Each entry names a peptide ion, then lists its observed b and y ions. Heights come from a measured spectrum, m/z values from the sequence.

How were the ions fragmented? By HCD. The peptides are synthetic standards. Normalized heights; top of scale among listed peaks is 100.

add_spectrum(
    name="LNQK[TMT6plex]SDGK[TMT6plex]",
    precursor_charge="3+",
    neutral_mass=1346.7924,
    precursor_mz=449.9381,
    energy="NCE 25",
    peaks={228.134: (37, "b2"), 274.666: (1, "y3 2+"), 318.182: (3, "y4 2+"), 356.193: (12, "b3"), 357.229: (34, "b4 2+"), 376.276: (16, "y1"), 400.745: (3, "b5 2+"), 433.297: (90, "y2"), 458.258: (11, "b6 2+"), 496.811: (89, "y5 2+"), 548.324: (44, "y3"), 560.840: (100, "y6 2+"), 617.861: (30, "y7 2+"), 635.356: (99, "y4")}
)

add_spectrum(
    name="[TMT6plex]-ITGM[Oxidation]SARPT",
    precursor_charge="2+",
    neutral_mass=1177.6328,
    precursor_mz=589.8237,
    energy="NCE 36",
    peaks={217.118: (100, "y2"), 343.254: (71, "b1"), 373.219: (5, "y3"), 444.257: (30, "y4"), 444.302: (14, "b2"), 481.768: (33, "b7 2+"), 501.323: (21, "b3"), 530.295: (8, "b8 2+"), 531.289: (34, "y5"), 648.359: (16, "b4"), 735.391: (18, "b5"), 806.428: (11, "b6"), 836.393: (23, "y8"), 962.529: (5, "b7")}
)

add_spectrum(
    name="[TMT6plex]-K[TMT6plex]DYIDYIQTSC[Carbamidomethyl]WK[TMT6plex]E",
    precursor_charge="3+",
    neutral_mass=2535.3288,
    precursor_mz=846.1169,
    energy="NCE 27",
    peaks={294.218: (1, "b1 2+"), 351.731: (30, "b2 2+"), 426.218: (5, "y4 2+"), 433.263: (8, "b3 2+"), 489.805: (12, "b4 2+"), 505.318: (20, "y2"), 520.258: (2, "y6 2+"), 547.318: (100, "b5 2+"), 584.287: (3, "y7 2+"), 587.428: (1, "b1"), 628.850: (60, "b6 2+"), 640.829: (1, "y8 2+"), 685.392: (61, "b7 2+"), 691.398: (19, "y3"), 702.455: (2, "b2"), 749.421: (57, "b8 2+"), 799.945: (21, "b9 2+"), 843.461: (9, "b10 2+"), 851.428: (17, "y4"), 865.518: (1, "b3"), 923.477: (4, "b11 2+"), 938.460: (21, "y5"), 978.602: (1, "b4"), 1016.516: (2, "b12 2+"), 1039.508: (23, "y6"), 1093.629: (4, "b5"), 1167.567: (16, "y7"), 1256.693: (4, "b6"), 1280.651: (3, "y8"), 1369.777: (4, "b7"), 1443.714: (5, "y9"), 1558.741: (1, "y10")}
)